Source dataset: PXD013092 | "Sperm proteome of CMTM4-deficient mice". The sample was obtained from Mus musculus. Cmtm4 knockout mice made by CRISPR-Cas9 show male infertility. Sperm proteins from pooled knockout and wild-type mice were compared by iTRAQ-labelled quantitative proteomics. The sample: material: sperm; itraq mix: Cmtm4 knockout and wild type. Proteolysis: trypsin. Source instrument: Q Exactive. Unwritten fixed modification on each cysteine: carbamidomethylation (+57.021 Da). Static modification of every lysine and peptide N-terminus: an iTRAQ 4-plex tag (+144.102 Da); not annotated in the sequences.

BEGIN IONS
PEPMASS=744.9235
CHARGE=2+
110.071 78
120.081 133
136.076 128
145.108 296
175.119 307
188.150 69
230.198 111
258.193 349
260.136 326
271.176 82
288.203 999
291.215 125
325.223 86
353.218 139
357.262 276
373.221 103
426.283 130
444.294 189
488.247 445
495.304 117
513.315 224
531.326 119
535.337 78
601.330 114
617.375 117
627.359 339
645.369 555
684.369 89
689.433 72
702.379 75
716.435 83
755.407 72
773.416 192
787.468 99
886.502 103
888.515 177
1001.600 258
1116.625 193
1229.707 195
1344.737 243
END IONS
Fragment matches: 175.119 = y1 | 288.203 = y2 | 716.435 = y6 | 787.468 = y7 | 888.515 = y8 | 1001.600 = y9 | 1116.625 = y10 | 1229.707 = y11 | 260.136 = b1 | 373.221 = b2 | 488.247 = b3 | 601.330 = b4 | 702.379 = b5 | 773.416 = b6 | 886.502 = b7 | 271.176 = y2-NH3 | 684.369 = b5-H2O | 755.407 = b6-H2O | 145.108 = cleaved tag
Interpretation: N(deam)IDLTAIISDLR (0.99)
Chemical formula: C62[13C]3H113N16[15N]O22; Share of listed intensity explained: 53%; Protein's organism: Mus musculus; Order not shown by the fragments: I8-D10